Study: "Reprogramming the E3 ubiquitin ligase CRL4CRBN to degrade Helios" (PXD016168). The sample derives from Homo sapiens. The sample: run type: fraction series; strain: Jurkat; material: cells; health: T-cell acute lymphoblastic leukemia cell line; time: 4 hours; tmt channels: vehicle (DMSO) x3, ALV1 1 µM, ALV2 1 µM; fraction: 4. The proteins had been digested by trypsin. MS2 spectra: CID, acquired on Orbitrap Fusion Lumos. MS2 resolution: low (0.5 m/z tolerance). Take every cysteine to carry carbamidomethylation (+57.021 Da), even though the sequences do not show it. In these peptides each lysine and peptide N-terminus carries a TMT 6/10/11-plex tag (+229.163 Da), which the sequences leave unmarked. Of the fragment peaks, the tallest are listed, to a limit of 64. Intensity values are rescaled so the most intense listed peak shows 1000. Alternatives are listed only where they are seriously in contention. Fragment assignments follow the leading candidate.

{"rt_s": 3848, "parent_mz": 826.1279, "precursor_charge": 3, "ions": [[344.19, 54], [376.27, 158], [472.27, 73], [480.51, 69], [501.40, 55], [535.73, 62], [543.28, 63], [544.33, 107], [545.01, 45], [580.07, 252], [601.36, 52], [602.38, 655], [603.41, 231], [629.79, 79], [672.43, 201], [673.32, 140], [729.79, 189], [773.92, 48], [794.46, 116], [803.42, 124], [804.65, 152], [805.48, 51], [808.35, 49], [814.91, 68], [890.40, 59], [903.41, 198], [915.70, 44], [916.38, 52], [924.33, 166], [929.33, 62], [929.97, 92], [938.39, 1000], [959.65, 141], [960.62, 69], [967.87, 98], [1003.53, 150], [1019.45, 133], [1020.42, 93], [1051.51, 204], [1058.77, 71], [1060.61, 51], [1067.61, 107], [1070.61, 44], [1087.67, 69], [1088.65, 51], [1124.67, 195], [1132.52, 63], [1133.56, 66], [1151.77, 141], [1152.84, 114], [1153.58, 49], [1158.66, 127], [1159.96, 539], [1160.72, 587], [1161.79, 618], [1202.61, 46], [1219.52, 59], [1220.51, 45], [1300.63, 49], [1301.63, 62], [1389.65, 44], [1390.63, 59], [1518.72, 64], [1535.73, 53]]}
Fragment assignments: 344.19 [b1], 376.27 [y1], 472.27 [b2], 480.51 [y4²⁺], 543.28 [b3], 544.33 [y5²⁺], 580.07 [y6²⁺], 601.36 [b9-H2O²⁺], 602.38 [y3], 603.41 [y3+i], 672.43 [b4], 729.79 [y9²⁺], 794.46 [y10²⁺], 803.42 [b5], 890.40 [b6], 903.41 [y12²⁺], 938.39 [b13²⁺], 959.65 [y4], 960.62 [y4+i], 967.87 [y13²⁺], 1003.53 [y14²⁺], 1019.45 [b7], 1020.42 [b7+i], 1051.51 [b15²⁺], 1070.61 [y5-NH3], 1087.67 [y5], 1088.65 [y5+i], 1132.52 [b8], 1158.66 [y6], 1202.61 [b9-NH3], 1219.52 [b9], 1220.51 [b9+i], 1300.63 [b10-H2O], 1301.63 [b10-NH3], 1389.65 [b11]
ID: NQAEMSELSVAQKPEK
Confidence in the match: 99%
PTMs: only the fixed ones | Precursor error: +0.3 ppm | Bonds covered: 14 of 15 | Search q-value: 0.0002 | Measured neutral mass: 2475.362 Da | Residues the ladder does not order: P14-E15